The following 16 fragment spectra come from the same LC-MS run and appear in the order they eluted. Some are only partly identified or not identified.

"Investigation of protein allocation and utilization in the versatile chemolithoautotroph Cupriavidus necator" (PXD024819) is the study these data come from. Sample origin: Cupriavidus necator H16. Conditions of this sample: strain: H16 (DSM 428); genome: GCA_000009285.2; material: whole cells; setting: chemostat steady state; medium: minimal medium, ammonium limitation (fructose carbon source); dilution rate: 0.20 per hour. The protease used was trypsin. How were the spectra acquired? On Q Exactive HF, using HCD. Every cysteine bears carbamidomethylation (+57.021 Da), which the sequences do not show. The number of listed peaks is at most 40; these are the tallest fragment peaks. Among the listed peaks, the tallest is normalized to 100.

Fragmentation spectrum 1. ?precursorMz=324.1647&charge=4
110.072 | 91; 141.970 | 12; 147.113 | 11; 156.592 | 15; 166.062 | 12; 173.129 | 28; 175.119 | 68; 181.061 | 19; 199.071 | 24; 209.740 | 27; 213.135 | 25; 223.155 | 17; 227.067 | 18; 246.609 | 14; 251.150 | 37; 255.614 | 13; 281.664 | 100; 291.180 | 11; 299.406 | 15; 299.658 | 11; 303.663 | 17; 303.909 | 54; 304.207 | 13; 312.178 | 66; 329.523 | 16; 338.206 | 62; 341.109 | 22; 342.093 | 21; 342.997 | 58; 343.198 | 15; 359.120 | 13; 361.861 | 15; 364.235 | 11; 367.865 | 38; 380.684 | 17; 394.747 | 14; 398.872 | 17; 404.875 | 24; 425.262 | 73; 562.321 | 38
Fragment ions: y1 +R at 175.119 | y2 +H at 312.178 | y2^2 at 156.592 | y3 +L at 425.262 | y3^2 at 213.135 | y4 +H at 562.321 | y4^2 at 281.664 | y5^2 +L at 338.206 | y6^2 +I at 394.747 | b3 +QN[Deamidated]D at 359.120 | b2-NH3 at 227.067 | b3-H2O at 341.109 | b3-NH3 at 342.093 | int. LH-CO at 223.155 | int. LH at 251.150 | int. ILH at 364.235 | imm H at 110.072
Top hit: QN[Deamidated]DM[Oxidation]ILHLHR (confidence 98%)
Monoisotopic mass: 1292.6296 Da
Precursor error: +0.1 ppm
Bond coverage: 7 of 9

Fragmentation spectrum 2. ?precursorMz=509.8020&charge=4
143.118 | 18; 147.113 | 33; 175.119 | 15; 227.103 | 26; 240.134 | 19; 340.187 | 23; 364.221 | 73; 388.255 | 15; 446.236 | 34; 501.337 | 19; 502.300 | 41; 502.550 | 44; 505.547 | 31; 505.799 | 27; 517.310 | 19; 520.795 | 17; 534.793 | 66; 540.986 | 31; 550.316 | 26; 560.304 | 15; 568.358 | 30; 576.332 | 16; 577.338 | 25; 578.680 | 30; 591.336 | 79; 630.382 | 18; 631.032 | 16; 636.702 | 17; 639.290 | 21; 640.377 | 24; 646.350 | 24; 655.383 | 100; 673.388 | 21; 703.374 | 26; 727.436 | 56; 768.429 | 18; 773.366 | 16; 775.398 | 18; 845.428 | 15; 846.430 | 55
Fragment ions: y1 +K at 147.113 | y3 +LQ at 388.255 | y4 +I at 501.337 | y5 +E at 630.382 | y6 +P at 727.436 | y6^2 at 364.221 | b9^2 at 534.793 | b10^2 +I at 591.336 | b11^2 +K at 655.383 | b13^2 +PE at 768.429 | b14^3 +I at 550.316 | p-NH3^4 at 505.547 | int. PE at 227.103 | int. PEI at 340.187 | p-NH3^4 iso1 at 505.799
Top hit: [Delta:H(2)C(2)]-SGTRREELLIKPEILQK (confidence 25%)

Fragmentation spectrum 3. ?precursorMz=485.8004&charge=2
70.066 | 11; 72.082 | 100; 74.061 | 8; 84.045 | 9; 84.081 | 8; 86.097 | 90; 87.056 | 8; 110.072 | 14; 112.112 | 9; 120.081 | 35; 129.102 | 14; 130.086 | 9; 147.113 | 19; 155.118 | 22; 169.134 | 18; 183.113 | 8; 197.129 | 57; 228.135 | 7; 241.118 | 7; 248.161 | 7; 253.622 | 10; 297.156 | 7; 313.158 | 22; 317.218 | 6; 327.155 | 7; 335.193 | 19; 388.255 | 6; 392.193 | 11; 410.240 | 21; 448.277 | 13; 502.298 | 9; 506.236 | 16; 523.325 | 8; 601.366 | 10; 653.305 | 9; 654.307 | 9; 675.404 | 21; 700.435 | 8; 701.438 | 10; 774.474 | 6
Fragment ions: y1 +K at 147.113 | y2 +T at 248.161 | y3 +S at 335.193 | y4 +I at 448.277 | y6 +NI at 675.404 | y7 +V at 774.474 | b2 +[Delta:H(2)C(2)]-LG at 197.129 | b4 +VN at 410.240 | b5 +I at 523.325 | y1-H2O at 129.102 | y1-NH3 at 130.086 | a1 at 112.112 | a2 at 169.134 | int. NI at 228.135 | imm V at 72.082 | imm T at 74.061 | imm K-NH3 at 84.081 | imm L/I at 86.097 | imm N at 87.056
Top hit: [Delta:H(2)C(2)]-LGVNIISTK (confidence 90%)
Monoisotopic mass: 969.5859 Da
Precursor error: +0.4 ppm
Bond coverage: 7 of 8
Protein match: ABC-type transporter, periplasmic component: PAAT family (H16_A0472, Q0KEE9)

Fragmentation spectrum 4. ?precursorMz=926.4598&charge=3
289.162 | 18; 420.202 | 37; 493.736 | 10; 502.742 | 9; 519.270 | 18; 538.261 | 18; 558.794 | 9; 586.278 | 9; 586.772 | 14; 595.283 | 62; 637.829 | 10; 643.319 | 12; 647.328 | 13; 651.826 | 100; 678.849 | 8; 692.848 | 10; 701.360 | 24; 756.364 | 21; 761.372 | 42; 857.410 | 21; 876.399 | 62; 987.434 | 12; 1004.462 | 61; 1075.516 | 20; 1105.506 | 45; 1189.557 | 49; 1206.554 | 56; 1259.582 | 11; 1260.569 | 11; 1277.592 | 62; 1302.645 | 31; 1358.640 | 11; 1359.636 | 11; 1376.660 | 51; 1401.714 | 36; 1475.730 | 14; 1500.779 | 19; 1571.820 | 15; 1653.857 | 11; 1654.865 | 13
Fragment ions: y2 +NR at 289.162 | y3 +M at 420.202 | y4 +V at 519.270 | y5 +Q at 647.328 | y6 +N at 761.372 | y7 +N[Deamidated] at 876.399 | y9 +TQ at 1105.506 | y10 +T at 1206.554 | y11 +A at 1277.592 | y12 +V at 1376.660 | y13 +V at 1475.730 | b7 at 756.364 | b8 +T at 857.410 | b9^2 +F at 502.742 | b10 +A at 1075.516 | b10^2 at 538.261 | b11 +N at 1189.557 | b11^2 at 595.283 | b12 +L at 1302.645 | b12^2 at 651.826 | b13 +V at 1401.714 | b13^2 at 701.360 | b14 +V at 1500.779 | b15 +A at 1571.820 | y11-H2O at 1259.582 | y11-NH3 at 1260.569 | y12-H2O at 1358.640 | y12-NH3 at 1359.636 | b9-H2O^2 at 493.736 | b11-H2O^2 at 586.278 | b11-NH3^2 at 586.772 | b13-NH3^2 at 692.848 | b16-H2O at 1654.865
Top hit: ADERGNITFANLVVATTQN[Deamidated]NQVMNR (confidence 95%)
Monoisotopic mass: 2776.3562 Da
Precursor error: +0.5 ppm
Bond coverage: 16 of 24
Protein match: NAD-reducing hydrogenase HoxS subunit beta (hoxH, P22320)

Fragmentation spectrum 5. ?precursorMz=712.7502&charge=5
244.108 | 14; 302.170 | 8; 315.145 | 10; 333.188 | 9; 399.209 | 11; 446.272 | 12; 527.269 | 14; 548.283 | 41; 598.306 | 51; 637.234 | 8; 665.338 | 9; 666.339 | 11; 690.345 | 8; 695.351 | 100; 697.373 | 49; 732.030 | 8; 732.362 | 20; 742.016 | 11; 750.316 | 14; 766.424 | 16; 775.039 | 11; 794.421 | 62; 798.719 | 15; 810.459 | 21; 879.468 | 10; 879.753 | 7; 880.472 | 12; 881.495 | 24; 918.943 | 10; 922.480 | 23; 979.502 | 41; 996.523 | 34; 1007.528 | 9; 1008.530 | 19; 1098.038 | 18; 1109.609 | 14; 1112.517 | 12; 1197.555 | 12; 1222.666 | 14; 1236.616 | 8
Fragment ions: y3 +SHR at 399.209 | y4 +Q at 527.269 | y5 +A at 598.306 | y6 +V at 697.373 | y7 +L at 810.459 | y8 +A at 881.495 | y9 +D at 996.523 | y10 +I at 1109.609 | y17^2 at 918.943 | y20^2 +NCL at 1112.517 | y20^3 at 742.016 | y21^3 +V at 775.039 | y22^3 +A at 798.719 | y24^3 +GW at 879.753 | b4 at 548.283 | b5 +F at 695.351 | b6 +V at 794.421 | b7 +Q at 922.480 | b8 +G at 979.502 | b10 +WA at 1236.616 | a6 at 766.424 | int. GW at 244.108 | int. GWA at 315.145
Top hit: RYLDFVQGWAVNCLGHSNQGM[Oxidation]IDALVAQSHR isolated at M+1 (confidence 99%)
Monoisotopic mass: 3557.7045 Da
Bond coverage: 17 of 30
Protein match: Acetylornithine aminotransferase (argD, Q0K7C1)

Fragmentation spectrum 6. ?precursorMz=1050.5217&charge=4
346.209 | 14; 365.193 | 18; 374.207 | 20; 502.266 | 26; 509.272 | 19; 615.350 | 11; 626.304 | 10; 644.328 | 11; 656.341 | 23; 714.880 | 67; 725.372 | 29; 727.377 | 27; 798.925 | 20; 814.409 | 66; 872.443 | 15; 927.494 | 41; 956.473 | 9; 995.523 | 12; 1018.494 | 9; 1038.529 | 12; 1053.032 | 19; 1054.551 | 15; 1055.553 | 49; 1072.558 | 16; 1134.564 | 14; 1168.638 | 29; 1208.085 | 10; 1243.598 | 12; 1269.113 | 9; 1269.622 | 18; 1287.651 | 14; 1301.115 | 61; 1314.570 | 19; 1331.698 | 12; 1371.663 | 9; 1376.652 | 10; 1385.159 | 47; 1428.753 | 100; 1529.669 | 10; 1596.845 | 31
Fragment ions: y3 +QAK at 346.209 | y4 +Y at 509.272 | y5 +F at 656.341 | y6 +A at 727.377 | y7 +S at 814.409 | y8 +L at 927.494 | y9 +Q at 1055.553 | y10 +L at 1168.638 | y11 +Y at 1331.698 | y12 +P at 1428.753 | y12^2 at 714.880 | y14 +PA at 1596.845 | y14^2 at 798.925 | b3 +VHQ at 365.193 | b5 +FN at 626.304 | b6 +V at 725.372 | b7 +F at 872.443 | b9 +TV at 1072.558 | b11 +NT at 1287.651 | b11^2 at 644.328 | b18^2 at 995.523 | b19^2 +D at 1053.032 | b20^2 +Y at 1134.564 | b21^2 +M[Oxidation] at 1208.085 | b22^2 +A at 1243.598 | b23^2 +D at 1301.115 | b25^2 +PA at 1385.159 | y9-NH3 at 1038.529 | b9-H2O at 1054.551 | b25-NH3^2 at 1376.652 | int. PYL at 374.207 | int. PYLQ at 502.266 | int. PYLQL at 615.350
Top hit: VHQFNVFTVNTPVQHGLADYM[Oxidation]ADPAPYLQLSAFYQAK isolated at M+2 (confidence 99%)
Monoisotopic mass: 4196.0466 Da
Bond coverage: 22 of 36
Protein match: Aspartate/tyrosine/aromatic aminotransferase (H16_A1104, Q0KCM6)

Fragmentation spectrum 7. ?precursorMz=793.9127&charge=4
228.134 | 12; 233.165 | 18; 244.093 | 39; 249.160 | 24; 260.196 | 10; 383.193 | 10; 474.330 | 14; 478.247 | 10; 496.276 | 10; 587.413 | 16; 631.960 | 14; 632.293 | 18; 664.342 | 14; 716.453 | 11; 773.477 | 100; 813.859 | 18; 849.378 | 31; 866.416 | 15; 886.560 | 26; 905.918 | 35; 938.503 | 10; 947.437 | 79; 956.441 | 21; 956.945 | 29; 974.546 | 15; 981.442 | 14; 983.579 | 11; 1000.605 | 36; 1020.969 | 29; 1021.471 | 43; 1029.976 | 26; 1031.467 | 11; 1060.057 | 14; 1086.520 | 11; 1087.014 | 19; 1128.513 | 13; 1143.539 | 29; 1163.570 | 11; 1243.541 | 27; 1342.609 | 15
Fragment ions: y2 +LK at 260.196 | y4 +TI at 474.330 | y5 +L at 587.413 | y6 +E at 716.453 | y7 +G at 773.477 | y8 +L at 886.560 | y9 +N at 1000.605 | b13^2 at 813.859 | b14^2 +A at 849.378 | b15^2 +L at 905.918 | b16^2 +T at 956.441 | b17^2 +F at 1029.976 | b18^2 +L at 1086.520 | b19^2 +N at 1143.539 | y9-NH3 at 983.579 | b16-H2O^2 at 947.437 | b17-H2O^2 at 1020.969 | b17-NH3^2 at 1021.471 | a2 at 249.160 | int. LN at 228.134 | int. EN at 244.093 | b16^2 iso1 at 956.945 | b18^2 iso1 at 1087.014
Top hit: YLQAFHHFSENHDALTFLNLGELTILK isolated at M+1 (confidence 90%)
Monoisotopic mass: 3170.6189 Da
Bond coverage: 12 of 26
Protein match: Chromosome partition protein Smc (PHG338, Q7WX04)

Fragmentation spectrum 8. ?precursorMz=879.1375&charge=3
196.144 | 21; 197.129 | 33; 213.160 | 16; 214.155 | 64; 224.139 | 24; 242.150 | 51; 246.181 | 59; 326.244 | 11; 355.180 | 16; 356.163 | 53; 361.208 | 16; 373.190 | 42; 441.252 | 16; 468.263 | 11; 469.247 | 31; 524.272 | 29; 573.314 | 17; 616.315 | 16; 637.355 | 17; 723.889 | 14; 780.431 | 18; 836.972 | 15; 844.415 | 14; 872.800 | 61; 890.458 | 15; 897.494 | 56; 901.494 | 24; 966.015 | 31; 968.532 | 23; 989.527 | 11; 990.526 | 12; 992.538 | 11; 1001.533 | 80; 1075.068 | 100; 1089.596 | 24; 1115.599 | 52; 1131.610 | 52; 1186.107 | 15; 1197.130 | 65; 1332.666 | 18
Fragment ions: y2 +VK at 246.181 | y3 +D at 361.208 | y4 +Y at 524.272 | y5 +I at 637.355 | y8^2 +AQV at 468.263 | y9 +G at 992.538 | y10 +P at 1089.596 | y13^2 +SRN at 723.889 | y14^2 +L at 780.431 | y15^2 +I at 836.972 | y16^2 +E at 901.494 | y17^2 +E at 966.015 | y18^2 +A at 1001.533 | y19^2 +F at 1075.068 | y20^2 +L at 1131.610 | y21^2 +M at 1197.130 | b2 +QL at 242.150 | b3 +M at 373.190 | b2-H2O at 224.139 | b3-H2O at 355.180 | b3-NH3 at 356.163 | b4-NH3 at 469.247 | b5-NH3 at 616.315 | b18-H2O^2 at 990.526 | b21-H2O^2 at 1186.107 | a2 at 214.155 | p-H2O^3 at 872.800 | int. VI at 213.160
Top hit: QLMLFAEEILSRNPGAQVIYDVK isolated at M+1 (confidence 99%)
Monoisotopic mass: 2633.3887 Da
Bond coverage: 16 of 22

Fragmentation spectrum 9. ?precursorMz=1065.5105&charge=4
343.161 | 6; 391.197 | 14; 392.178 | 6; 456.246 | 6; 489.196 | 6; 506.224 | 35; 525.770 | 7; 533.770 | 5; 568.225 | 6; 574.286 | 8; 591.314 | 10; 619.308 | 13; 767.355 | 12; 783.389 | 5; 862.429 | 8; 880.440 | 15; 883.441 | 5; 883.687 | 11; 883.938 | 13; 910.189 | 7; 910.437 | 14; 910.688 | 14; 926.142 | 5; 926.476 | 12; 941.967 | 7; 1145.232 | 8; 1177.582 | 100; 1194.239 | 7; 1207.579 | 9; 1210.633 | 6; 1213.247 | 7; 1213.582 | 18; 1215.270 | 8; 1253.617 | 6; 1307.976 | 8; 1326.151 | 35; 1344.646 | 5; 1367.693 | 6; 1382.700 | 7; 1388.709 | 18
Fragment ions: y8^2 at 525.770 | y31^3 at 1213.582 | b3 +NLY at 391.197 | b4 +D at 506.224 | b5 +L at 619.308 | b4-NH3 at 489.196 | a5 at 591.314 | int. LDN at 343.161 | int. PPEED at 568.225
Top hit: NLYDLPPEEDAKIPTVCSSLDQ[Deamidated]SLEYLDNDREFLTR isolated at M+2 (confidence 35%); alternatively NLYDLPPEEDAKIPTVCSSLDQSLEYLDN[Deamidated]DREFLTR isolated at M+2 (confidence 20%); alternatively NLYDLPPEEDAKIPTVCSSLDQSLEYLDNDREFLTR isolated at M+3 (confidence 5%)
The extra dalton could be deamidation or an isotope peak.

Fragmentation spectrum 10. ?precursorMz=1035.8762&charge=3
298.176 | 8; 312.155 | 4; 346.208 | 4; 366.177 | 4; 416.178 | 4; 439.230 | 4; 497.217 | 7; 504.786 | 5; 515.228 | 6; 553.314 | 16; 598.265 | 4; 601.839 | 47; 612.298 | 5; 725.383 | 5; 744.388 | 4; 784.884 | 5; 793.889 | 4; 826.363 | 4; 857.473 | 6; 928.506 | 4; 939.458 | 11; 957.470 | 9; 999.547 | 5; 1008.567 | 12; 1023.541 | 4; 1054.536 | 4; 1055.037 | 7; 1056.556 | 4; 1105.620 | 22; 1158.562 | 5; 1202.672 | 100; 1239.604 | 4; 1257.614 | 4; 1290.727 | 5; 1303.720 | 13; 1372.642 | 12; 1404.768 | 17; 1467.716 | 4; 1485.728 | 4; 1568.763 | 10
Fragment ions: y4 at 346.208 | y10 at 1008.567 | y10^2 at 504.786 | y11 +P at 1105.620 | y11^2 at 553.314 | y12 +P at 1202.672 | y12^2 at 601.839 | y13 +T at 1303.720 | y14 +T at 1404.768 | b6 at 515.228 | b10 at 957.470 | b14 at 1257.614 | b15 +D at 1372.642 | b16 +L at 1485.728 | b5-H2O at 366.177 | b6-H2O at 497.217 | b7-H2O at 598.265 | b10-H2O at 939.458 | b14-H2O at 1239.604 | b16-H2O at 1467.716 | b17-H2O at 1568.763
Top hit: GTGPAMTDLLGGSVDLTITTPPPLMAHIAAGK isolated at M+2 (confidence 90%)
Monoisotopic mass: 3102.6093 Da
Bond coverage: 11 of 31
Protein match: Probable extra-cytoplasmic solute receptor (H16_A2384, Q0K942)

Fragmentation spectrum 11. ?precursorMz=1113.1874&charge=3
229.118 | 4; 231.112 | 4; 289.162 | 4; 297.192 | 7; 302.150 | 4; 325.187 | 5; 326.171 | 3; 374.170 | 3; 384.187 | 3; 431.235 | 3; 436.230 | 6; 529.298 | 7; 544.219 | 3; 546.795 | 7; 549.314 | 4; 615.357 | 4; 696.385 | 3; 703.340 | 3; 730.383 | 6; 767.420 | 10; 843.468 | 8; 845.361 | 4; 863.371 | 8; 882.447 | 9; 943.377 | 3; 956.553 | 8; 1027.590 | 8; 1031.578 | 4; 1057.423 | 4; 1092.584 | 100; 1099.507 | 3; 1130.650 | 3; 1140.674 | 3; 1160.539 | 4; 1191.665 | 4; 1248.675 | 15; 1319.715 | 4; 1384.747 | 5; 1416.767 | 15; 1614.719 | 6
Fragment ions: y3 +GGR at 289.162 | y4 +F at 436.230 | y5 +I at 549.314 | y6 +F at 696.385 | y7 +A at 767.420 | y8 +D at 882.447 | y10 +PI at 1092.584 | y10^2 at 546.795 | y12 +GV at 1248.675 | y13 +A at 1319.715 | y14 +P at 1416.767 | b7 at 703.340 | b8 +C at 863.371 | b11 +PSI at 1160.539 | b2-H2O at 231.112 | b3-H2O at 302.150 | b8-H2O at 845.361 | int. ID at 229.118 | int. PAGV at 325.187 | int. PID at 326.171 | int. PASQ at 384.187 | int. PASQC at 544.219
Top hit: FTAPASQCPSIDDNWDNPAGVPIDAFIFGGR isolated at M+2 (confidence 90%)
Monoisotopic mass: 3334.5353 Da
Bond coverage: 13 of 30
Protein match: Phosphoenolpyruvate carboxykinase [GTP] (pepck, Q0K5F4)

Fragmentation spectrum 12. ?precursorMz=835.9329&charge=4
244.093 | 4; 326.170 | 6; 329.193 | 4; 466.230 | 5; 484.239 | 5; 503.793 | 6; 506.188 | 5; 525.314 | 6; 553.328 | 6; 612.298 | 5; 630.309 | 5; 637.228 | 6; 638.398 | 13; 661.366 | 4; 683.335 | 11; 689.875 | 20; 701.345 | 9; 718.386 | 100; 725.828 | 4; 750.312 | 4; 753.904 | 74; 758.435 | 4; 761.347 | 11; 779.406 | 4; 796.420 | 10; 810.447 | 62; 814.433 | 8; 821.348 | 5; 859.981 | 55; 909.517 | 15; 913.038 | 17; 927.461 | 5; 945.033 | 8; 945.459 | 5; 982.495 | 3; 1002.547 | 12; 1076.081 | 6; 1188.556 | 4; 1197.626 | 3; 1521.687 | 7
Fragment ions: y3 +PGR at 329.193 | y5 +PV at 525.314 | y6 +L at 638.398 | y9^2 +PRD at 503.793 | y10^2 +V at 553.328 | y12^2 +SE at 661.366 | y13^2 +G at 689.875 | y14^2 +G at 718.386 | y15^2 +A at 753.904 | y16^2 +L at 810.447 | y17^2 +V at 859.981 | y19^2 +AV at 945.033 | y20^2 +D at 1002.547 | y21^2 +F at 1076.081 | y23^2 +DQ at 1197.626 | b6 at 630.309 | b7 +A at 701.345 | b8 +L at 814.433 | b11 +MDQ at 1188.556 | b14 +FDA at 1521.687 | b3-H2O at 326.170 | b5-H2O at 484.239 | b6-H2O at 612.298 | b7-H2O at 683.335 | b8-H2O at 796.420 | b9-H2O at 927.461 | int. DQ at 244.093 | int. DQFD at 506.188
Top hit: ETISAQALMDQFDAVVLAGGSEVPRDLPVPGR isolated at M+2 (confidence 99%)
Monoisotopic mass: 3337.6976 Da
Bond coverage: 19 of 31
Protein match: Glutamate synthase [NADPH] small chain (gltD, Q0K673)

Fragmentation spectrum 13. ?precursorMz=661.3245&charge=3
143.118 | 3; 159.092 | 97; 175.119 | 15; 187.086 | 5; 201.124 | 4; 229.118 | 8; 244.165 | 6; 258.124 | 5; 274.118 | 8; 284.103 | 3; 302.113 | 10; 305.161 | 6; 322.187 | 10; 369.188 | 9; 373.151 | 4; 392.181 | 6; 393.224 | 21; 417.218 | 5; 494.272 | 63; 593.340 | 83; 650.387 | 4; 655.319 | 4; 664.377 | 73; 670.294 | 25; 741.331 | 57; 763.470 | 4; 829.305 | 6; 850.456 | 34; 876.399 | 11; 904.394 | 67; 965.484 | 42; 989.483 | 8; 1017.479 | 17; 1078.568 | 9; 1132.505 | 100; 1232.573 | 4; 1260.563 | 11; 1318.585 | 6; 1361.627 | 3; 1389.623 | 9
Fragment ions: y1 +R at 175.119 | y2 +F at 322.187 | y3 +A at 393.224 | y4 +T at 494.272 | y5 +V at 593.340 | y6 +A at 664.377 | y7 +W at 850.456 | y8 +D at 965.484 | y9 +L at 1078.568 | b3 +[Delta:H(2)C(2)]-RAD at 369.188 | b5 +WD at 670.294 | b6 +A at 741.331 | b7 +Y at 904.394 | b8 +L at 1017.479 | b9 +D at 1132.505 | b10 +W at 1318.585 | b11 +A at 1389.623 | y2-NH3 at 305.161 | y7-NH3^2 at 417.218 | a7 at 876.399 | a8 at 989.483 | a11 at 1361.627 | p-H2O^3 at 655.319 | int. VT at 201.124 | int. LD at 229.118 | int. WA at 258.124 | int. DW-CO at 274.118 | int. DW at 302.113 | int. ADW at 373.151 | int. YLD at 392.181 | imm W at 159.092
Top hit: [Delta:H(2)C(2)]-RADWDAYLDWAVTAFR (confidence 60%)

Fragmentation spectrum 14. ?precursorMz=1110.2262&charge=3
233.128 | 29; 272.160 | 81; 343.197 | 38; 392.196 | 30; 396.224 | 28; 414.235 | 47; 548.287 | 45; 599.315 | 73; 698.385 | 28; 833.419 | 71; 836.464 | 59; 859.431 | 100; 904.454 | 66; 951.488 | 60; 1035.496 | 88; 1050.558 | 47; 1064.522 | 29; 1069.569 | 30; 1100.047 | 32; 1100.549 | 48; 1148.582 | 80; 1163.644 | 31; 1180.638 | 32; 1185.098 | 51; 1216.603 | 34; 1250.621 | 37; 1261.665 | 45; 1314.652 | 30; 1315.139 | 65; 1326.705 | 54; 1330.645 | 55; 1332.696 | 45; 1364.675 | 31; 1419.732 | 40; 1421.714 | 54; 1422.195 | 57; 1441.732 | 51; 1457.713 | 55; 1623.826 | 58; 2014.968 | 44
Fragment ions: y7 at 836.464 | y8 +D at 951.488 | y9 +V at 1050.558 | y10 +L at 1163.644 | y11 +Y at 1326.705 | y12 +D at 1441.732 | y17 at 2014.968 | y18^2 +L at 1064.522 | y19^2 +A at 1100.047 | y21^2 +GL at 1185.098 | y22^2 +M at 1250.621 | y23^2 +E at 1315.139 | y24^2 +V at 1364.675 | b3 +SAL at 272.160 | b4 +A at 343.197 | b5 +A at 414.235 | b7 +AN at 599.315 | b8 +V at 698.385 | b5-H2O at 396.224 | y19^2 iso1 at 1100.549
Top hit: SALAAANVEMGLALSEDEIDYLVDAYGKLER isolated at M+2 (confidence 99%)
Monoisotopic mass: 3325.6388 Da
Bond coverage: 16 of 30
Protein match: Phosphoribosylformylglycinamidine synthase (purL, Q0KBH8)

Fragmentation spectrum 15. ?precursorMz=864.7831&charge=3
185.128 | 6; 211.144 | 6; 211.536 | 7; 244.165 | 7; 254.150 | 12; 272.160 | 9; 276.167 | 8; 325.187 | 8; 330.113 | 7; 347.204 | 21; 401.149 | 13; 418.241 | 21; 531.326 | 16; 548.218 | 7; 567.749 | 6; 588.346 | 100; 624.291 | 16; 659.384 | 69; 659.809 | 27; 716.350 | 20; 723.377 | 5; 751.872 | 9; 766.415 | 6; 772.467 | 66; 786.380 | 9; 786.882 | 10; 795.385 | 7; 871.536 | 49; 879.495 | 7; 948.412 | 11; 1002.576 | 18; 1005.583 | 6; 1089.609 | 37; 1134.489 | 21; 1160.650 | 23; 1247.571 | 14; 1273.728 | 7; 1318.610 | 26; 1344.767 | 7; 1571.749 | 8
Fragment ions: y2 +TR at 276.167 | y3 +A at 347.204 | y4 +A at 418.241 | y5 +L at 531.326 | y6 +G at 588.346 | y7 +A at 659.384 | y8 +L at 772.467 | y9 +V at 871.536 | y10 +M at 1002.576 | y11 +S at 1089.609 | y12 +A at 1160.650 | y13 +L at 1273.728 | y14 +A at 1344.767 | b3 +GIT at 272.160 | b9 at 948.412 | b10 +W at 1134.489 | b11 +I at 1247.571 | b12 +A at 1318.610 | b3-H2O at 254.150 | b15-H2O at 1571.749 | a3 at 244.165 | int. IA at 185.128
Top hit: GITSQDQSMWIALASMVLAGLAATR isolated at M+1 (confidence 99%)
Monoisotopic mass: 2590.3247 Da
Bond coverage: 16 of 24

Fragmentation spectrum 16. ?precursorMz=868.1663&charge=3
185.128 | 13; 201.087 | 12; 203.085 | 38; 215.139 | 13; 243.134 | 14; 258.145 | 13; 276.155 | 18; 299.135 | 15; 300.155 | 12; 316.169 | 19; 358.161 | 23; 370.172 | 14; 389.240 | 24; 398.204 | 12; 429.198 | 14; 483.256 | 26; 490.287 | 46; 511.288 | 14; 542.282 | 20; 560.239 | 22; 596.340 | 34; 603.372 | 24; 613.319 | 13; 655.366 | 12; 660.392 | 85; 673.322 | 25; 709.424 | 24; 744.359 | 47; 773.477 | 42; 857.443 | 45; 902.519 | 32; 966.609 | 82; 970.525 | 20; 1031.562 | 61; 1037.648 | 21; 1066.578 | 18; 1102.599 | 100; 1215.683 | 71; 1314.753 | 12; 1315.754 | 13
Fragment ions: y9 at 966.609 | y10 +A at 1037.648 | b4 at 370.172 | b5 +L at 483.256 | b6 +L at 596.340 | b7 +L at 709.424 | b10 +LDE at 1066.578 | y13-NH3^2 at 660.392 | int. EGL at 300.155 | int. LDE at 358.161
Top hit: [Delta:H(2)C(2)]-TGANLLLLDEISEGLAPVIVQALAR (confidence 35%)